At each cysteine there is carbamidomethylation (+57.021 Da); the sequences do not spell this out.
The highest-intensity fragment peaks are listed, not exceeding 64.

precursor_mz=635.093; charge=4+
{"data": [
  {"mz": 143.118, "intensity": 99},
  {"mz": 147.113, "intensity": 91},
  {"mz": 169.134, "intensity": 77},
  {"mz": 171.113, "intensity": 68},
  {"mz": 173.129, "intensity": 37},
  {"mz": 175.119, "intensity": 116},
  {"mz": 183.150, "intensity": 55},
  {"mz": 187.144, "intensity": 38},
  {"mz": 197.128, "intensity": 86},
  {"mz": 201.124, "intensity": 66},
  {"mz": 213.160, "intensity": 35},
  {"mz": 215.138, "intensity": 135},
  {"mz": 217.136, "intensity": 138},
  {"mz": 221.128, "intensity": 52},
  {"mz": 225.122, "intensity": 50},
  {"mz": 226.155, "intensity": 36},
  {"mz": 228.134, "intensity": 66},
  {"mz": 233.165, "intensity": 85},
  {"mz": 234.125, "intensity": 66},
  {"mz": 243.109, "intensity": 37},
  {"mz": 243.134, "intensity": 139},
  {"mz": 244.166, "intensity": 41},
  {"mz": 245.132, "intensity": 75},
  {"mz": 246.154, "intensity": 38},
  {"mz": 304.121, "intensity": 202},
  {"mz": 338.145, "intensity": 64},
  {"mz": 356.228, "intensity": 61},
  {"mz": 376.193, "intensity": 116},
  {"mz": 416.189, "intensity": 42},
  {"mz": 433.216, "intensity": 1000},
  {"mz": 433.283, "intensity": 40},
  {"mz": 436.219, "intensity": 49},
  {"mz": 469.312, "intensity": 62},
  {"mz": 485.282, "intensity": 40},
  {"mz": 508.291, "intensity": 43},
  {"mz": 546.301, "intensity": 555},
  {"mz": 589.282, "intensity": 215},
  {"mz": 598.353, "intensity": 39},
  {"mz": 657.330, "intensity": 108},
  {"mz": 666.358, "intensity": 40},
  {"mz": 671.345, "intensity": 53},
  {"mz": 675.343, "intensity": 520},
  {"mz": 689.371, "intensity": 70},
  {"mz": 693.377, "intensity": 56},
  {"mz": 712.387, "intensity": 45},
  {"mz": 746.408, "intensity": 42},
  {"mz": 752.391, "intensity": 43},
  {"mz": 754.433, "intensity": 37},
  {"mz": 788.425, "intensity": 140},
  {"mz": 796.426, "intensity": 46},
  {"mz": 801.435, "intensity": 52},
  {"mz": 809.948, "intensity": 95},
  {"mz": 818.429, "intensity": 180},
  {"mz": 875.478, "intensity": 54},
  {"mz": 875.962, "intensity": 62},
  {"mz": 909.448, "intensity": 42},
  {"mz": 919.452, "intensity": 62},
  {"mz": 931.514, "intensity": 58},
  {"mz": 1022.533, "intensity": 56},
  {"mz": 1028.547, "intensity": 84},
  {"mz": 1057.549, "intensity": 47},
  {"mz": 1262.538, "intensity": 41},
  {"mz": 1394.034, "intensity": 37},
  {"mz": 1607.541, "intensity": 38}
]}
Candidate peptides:
1. INKIENISSLHQLQMLELGSNR: secure
Modifications: none; Formula: C108H185N33O35S; Bond coverage: 13 of 21; Species: Bos taurus; Measured neutral mass: 2536.343 Da; Order taken from the database: I1-N2, I7-Q12, L13-Q14, S20-N21
Peaks accounted for: y_1+ (175.119); y_3+ (376.193); y_4+ (433.216); y_5+ (546.301); y_6+ (675.343); y_7+ (788.425); y_8+ (919.452); b_2+ (228.134); b_3+ (356.228); b_4+ (469.312); b_5+ (598.353); b_6+ (712.387); b_12++ (689.371); b_14++ (809.948); b_15++ (875.478); y_4-NH3+ (416.189); y_6-H2O+ (657.330); b_4-H2O++ (226.155); b_14-NH3++ (801.435); int(LG-CO) (143.118); int(LG) (171.113); int(IS-CO) (173.129); int(IS) (201.124); int(IE-CO) (215.138); int(ML-CO) (217.136); int(IE-H2O) (225.122); int(IE) (243.134); int(ML) (245.132)

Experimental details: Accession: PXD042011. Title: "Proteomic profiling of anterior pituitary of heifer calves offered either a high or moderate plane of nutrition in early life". Source species: Bos taurus. Sample conditions: material: anterior pituitary; time: 21 weeks of age. Protease used: trypsin. Spectra from Q Exactive HF, fragmentation method HCD.